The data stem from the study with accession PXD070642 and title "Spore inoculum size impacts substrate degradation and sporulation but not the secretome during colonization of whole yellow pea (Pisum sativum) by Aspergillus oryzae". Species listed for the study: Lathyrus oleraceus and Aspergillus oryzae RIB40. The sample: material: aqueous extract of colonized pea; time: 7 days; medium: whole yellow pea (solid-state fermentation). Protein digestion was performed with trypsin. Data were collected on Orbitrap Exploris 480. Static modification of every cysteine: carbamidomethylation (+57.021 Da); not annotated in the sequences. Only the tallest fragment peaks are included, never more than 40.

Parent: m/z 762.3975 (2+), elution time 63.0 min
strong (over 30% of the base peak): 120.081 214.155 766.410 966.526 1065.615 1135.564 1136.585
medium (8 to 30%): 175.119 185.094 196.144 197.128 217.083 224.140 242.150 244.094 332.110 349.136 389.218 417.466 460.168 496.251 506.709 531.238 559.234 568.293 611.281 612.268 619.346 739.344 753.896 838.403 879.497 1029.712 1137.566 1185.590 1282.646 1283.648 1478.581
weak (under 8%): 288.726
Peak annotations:
ion	m/z
y1	175.12
y4	496.25
y5	611.28
y6	739.34
y7	838.40
y10	1135.56
y10++	568.29
y11	1282.65
b2	242.15
b3	389.22
b2-H2O	224.14
a2	214.16
parent-NH3++	753.90
int. PS	185.09
int. QD	244.09
immonium F	120.08
Peptide call: QLFPSIVQDGYTR, confident
Modified residues: none; Chemical formula: C69H106N18O21; Mass error: +1.6 ppm; Explained intensity: 45%; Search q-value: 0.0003; Source protein: DNA, SC111 (AO090701000579, Q2U842); Species: Aspergillus oryzae; Observed mass: 1522.780 Da
Looks chimeric with: TDDQVSLFETTIR, charge 2, m/z 762.88; its peaks: b2 217.08, b3 332.11, b4 460.17, b5 559.23, y5 619.35, y6 766.41, y7 879.50, y8 966.53